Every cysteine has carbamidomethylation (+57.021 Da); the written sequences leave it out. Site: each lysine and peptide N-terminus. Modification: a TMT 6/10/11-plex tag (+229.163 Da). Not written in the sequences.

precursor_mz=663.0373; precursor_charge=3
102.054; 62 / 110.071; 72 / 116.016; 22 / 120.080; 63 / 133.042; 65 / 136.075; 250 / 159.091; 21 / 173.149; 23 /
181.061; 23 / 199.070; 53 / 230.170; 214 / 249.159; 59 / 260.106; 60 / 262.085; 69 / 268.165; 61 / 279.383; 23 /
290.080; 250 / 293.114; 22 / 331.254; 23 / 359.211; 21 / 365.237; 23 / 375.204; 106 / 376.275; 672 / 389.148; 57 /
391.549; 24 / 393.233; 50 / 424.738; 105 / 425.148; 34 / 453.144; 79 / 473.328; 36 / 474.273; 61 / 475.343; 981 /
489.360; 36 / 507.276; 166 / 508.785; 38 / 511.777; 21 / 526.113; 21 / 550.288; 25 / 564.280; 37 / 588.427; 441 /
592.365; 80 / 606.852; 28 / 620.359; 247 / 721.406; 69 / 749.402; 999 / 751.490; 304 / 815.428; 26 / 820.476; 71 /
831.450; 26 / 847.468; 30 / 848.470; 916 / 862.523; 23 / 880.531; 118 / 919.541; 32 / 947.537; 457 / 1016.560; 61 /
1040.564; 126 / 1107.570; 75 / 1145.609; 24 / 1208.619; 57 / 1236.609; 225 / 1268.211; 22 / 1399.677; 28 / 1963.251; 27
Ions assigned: 102.054 -> Imm-E, 133.042 -> Imm-C(cam), 136.075 -> Imm-Y, 230.170 -> whole tag, 260.106 -> internal VC, 262.085 -> internal CE-CO, 290.080 -> internal CE, 293.114 -> internal EY, 365.237 -> a1+, 376.275 -> y1+, 389.148 -> internal VCE, 393.233 -> b1+, 453.144 -> internal CEY, 475.343 -> y2+, 507.276 -> b2+, 511.777 -> y6-H2O++, 588.427 -> y3+, 592.365 -> a3+, 620.359 -> b3+, 721.406 -> a4+, 749.402 -> b4+, 751.490 -> y4+, 820.476 -> a5+, 831.450 -> b5-NH3+, 848.470 -> b5+, 862.523 -> y5-H2O+, 880.531 -> y5+, 919.541 -> a6+, 947.537 -> b6+, 1040.564 -> y6+, 1107.570 -> b7+, 1208.619 -> a8+, 1236.609 -> b8+, 1399.677 -> b9+
Best candidate: YNIEVVCEYIVK
Confidence in the match: secure, 99%
Next best: none in contention
Mods: only the fixed ones
Molecular formula: C86[13C]8H149N17[15N]2O25S
Mass error: -0.1 ppm
Intensity explained: 86%
Bond coverage: 11 of 11
Protein's organism: Felis catus
Precursor neutral mass: 1986.090 Da

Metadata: Sample source (organism): Felis catus. The digestion used trypsin. What were the spectra measured on? Orbitrap Fusion Lumos.